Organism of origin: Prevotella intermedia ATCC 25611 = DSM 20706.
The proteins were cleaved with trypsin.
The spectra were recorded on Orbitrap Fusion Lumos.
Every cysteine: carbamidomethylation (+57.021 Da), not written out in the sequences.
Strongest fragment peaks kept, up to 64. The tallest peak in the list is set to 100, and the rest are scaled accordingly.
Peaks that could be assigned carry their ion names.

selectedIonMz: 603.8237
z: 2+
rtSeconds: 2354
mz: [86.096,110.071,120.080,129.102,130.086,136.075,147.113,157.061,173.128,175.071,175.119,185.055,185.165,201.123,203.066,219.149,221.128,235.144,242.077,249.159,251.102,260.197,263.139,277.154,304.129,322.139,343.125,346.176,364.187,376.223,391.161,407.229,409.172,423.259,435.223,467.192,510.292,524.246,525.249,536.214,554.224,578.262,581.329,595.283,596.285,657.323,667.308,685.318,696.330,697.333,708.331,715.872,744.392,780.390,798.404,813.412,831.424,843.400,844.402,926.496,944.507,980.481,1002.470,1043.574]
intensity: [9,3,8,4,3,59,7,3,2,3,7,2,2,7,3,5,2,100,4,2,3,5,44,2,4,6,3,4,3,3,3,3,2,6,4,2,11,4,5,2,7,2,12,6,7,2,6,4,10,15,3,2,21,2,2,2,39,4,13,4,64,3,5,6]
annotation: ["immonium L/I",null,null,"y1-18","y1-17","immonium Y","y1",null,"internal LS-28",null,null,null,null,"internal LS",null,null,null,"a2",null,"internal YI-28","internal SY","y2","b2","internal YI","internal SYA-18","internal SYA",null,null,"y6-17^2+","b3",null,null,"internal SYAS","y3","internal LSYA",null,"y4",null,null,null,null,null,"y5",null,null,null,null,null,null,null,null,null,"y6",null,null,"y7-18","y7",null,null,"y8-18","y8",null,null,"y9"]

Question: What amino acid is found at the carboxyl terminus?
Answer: Lysine, i.e. K.

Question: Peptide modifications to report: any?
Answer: No reportable modification.

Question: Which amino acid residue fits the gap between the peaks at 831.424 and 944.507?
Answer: With a residue mass of 113.084, leucine or isoleucine (L/I) matches the gap of 113.083.

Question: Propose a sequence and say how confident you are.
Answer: YVLSYASYIK
Confidence: 0.99

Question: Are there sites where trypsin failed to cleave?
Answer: None.